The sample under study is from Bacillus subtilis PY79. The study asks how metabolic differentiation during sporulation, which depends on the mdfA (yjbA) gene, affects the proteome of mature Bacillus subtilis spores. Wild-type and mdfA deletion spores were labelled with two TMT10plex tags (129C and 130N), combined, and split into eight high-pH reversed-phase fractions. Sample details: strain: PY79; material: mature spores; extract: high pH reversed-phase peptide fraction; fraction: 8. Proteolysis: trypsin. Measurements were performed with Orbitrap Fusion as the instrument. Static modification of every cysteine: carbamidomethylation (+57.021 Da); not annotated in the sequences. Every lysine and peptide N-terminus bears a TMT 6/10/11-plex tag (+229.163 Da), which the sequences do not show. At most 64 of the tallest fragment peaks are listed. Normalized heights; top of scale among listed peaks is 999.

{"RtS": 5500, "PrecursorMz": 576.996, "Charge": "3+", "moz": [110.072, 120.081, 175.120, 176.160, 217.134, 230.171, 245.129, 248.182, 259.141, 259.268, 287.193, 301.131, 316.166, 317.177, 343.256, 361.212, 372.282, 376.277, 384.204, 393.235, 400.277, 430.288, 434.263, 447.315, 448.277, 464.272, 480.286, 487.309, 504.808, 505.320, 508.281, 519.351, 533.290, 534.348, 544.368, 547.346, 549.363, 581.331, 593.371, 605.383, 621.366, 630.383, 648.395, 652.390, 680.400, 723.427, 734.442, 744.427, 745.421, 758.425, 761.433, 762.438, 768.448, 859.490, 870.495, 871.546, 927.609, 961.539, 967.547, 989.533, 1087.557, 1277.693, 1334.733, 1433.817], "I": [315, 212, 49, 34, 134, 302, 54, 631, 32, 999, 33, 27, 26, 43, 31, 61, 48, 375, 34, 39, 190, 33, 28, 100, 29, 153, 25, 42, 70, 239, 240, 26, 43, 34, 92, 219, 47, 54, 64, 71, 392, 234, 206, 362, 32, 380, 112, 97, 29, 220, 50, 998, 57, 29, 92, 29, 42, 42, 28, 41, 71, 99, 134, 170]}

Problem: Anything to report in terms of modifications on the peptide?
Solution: No modifications to list.

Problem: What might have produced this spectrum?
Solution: GIFTNPFAFEK (0.99)

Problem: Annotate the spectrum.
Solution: 762.44 -> b_5, 723.43 -> y_4, 376.28 -> y_1, 652.39 -> y_3, 230.17 -> tag ion, 505.32 -> y_2, 630.38 -> b_4-H2O, 547.35 -> b_3, 120.08 -> F immonium, 648.40 -> b_4, 400.28 -> b_2, 217.13 -> internal PF-CO, 734.44 -> a_5, 744.43 -> b_5-H2O, 870.50 -> y_5, 245.13 -> internal PF, 372.28 -> a_2, 487.31 -> y_2-H2O, 989.53 -> b_7-NH3, 287.19 -> b_1, 859.49 -> b_6, 967.55 -> y_6, 519.35 -> a_3, 316.17 -> internal PFA

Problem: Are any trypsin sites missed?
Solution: No.

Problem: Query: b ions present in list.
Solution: b1, b2, b3, b4, b5 and b6.